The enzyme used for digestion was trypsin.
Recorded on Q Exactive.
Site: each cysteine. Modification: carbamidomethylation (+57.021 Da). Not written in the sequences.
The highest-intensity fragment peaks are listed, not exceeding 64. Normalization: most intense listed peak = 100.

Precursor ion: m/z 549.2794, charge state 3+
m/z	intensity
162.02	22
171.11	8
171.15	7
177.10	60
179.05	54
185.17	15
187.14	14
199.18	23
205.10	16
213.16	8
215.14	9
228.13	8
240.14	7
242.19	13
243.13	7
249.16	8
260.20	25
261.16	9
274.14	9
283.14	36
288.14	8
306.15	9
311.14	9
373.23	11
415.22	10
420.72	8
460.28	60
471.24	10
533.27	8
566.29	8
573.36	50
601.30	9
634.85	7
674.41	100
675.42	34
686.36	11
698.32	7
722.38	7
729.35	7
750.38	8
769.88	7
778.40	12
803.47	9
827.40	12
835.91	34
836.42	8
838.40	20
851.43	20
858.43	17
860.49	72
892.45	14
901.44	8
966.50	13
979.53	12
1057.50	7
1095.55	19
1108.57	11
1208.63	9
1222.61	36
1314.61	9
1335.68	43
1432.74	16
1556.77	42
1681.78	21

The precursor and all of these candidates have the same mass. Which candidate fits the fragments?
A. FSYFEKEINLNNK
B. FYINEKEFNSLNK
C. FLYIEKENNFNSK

Candidate B, FYINEKEFNSLNK.

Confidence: very high
Marked peaks: 261.16 y2 | 283.14 a2 | 311.14 b2 | 722.38 y6 | 851.43 y7 | 979.53 y8 | 1108.57 y9 | 1222.61 y10 | 1335.68 y11